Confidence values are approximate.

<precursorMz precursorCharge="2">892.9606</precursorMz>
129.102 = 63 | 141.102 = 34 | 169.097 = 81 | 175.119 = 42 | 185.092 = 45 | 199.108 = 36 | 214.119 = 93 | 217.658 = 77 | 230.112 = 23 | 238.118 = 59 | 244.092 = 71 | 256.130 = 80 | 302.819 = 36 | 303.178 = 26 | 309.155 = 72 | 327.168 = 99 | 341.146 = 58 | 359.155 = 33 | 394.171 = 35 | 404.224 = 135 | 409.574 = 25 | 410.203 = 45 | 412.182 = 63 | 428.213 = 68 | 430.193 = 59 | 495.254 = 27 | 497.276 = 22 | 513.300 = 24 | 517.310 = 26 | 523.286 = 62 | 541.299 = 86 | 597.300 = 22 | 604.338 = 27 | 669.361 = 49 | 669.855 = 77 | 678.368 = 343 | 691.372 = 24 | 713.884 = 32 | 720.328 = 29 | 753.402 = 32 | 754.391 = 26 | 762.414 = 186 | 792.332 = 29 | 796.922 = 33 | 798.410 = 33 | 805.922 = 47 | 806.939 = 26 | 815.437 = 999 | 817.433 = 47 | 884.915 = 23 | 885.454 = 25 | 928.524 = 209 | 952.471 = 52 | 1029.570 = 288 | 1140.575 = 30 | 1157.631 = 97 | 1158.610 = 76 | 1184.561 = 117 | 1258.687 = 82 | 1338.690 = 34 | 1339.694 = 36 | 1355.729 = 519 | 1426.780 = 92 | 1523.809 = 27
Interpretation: SSSPAPTQTLPNSITQR
Reliability: 0.99
Molecular formula: C74H125N23O28 | Monoisotopic mass: 1783.9064 Da | Precursor mass error: +0.1 ppm | Share of listed intensity explained: 83% | Backbone bonds with an ion: 14 of 16 | Source protein: Treacle protein (Tcof1, O08784) | Residues: 1126-1142 | Measured neutral mass: 1783.907 Da
Marked peaks: 141.10 -> int PA-CO, 169.10 -> int PA, 175.12 -> y1, 185.09 -> int SP, 199.11 -> int PT, 230.11 -> int TQ, 238.12 -> int SPA-H2O, 244.09 -> b3-H2O, 256.13 -> int SPA, 303.18 -> y2, 309.16 -> int PTQ-H2O, 327.17 -> int PTQ, 341.15 -> b4-H2O, 359.16 -> b4, 404.22 -> y3, 412.18 -> b5-H2O, 428.21 -> int PTQT, 430.19 -> b5, 495.25 -> int PAPTQ, 517.31 -> y4, 541.30 -> int PTQTL, 604.34 -> y5, 669.36 -> y12-H2O 2+, 669.86 -> y12-NH3 2+, 678.37 -> y12 2+, 713.88 -> y13 2+, 753.40 -> y14-H2O 2+, 762.41 -> y14 2+, 796.92 -> y15-H2O 2+, 798.41 -> y7-NH3, 805.92 -> y15 2+, 815.44 -> y7, 928.52 -> y8, 952.47 -> b10-H2O, 1029.57 -> y9, 1157.63 -> y10, 1258.69 -> y11, 1338.69 -> y12-NH3, 1339.69 -> y12-NH3 isotope, 1355.73 -> y12, 1426.78 -> y13, 1523.81 -> y14

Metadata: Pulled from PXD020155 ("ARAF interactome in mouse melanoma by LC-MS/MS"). Source species: Mus musculus. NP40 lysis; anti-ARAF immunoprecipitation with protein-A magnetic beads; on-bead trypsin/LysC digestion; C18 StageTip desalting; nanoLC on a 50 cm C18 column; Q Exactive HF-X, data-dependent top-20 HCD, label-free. The peptides come from proteins digested with trypsin. The measurements used Q Exactive HF-X as the mass spectrometer and HCD for fragmentation.